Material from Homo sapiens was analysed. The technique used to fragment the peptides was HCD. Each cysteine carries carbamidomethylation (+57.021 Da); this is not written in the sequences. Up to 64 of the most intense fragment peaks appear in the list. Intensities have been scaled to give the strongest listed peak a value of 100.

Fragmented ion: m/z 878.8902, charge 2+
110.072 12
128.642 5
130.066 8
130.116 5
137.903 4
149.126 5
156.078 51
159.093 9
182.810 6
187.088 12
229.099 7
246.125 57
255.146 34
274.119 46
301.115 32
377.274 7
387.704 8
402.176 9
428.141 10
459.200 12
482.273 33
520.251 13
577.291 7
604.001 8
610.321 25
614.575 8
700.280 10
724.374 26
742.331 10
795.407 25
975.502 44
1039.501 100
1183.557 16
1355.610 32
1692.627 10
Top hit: SWQGDGSPM(ox)ANGAGAVVH, 0.99
Chemical formula: C73H109N23O26S
Theoretical neutral mass: 1755.7635 Da
Precursor mass error: +1.3 ppm
Share of listed intensity explained: 84%
Protein's organism: Homo sapiens
Neutral mass: 1755.766 Da
Marked peaks:
m/z 156.08: y(1)
m/z 255.15: y(2)
m/z 482.27: y(5)
m/z 610.32: y(7)
m/z 724.37: y(8)
m/z 795.41: y(9)
m/z 1039.50: y(11)
m/z 520.25: y(11)(2+)
m/z 1183.56: y(13)
m/z 1355.61: y(15)
m/z 742.33: y(16)(2+)
m/z 274.12: b(2)
m/z 402.18: b(3)
m/z 459.20: b(4)
m/z 975.50: y(11)-CH4SO
m/z 700.28: b(7)-H2O
m/z 246.13: a(2)
m/z 301.12: internal QGD
m/z 110.07: Imm-H
m/z 159.09: Imm-W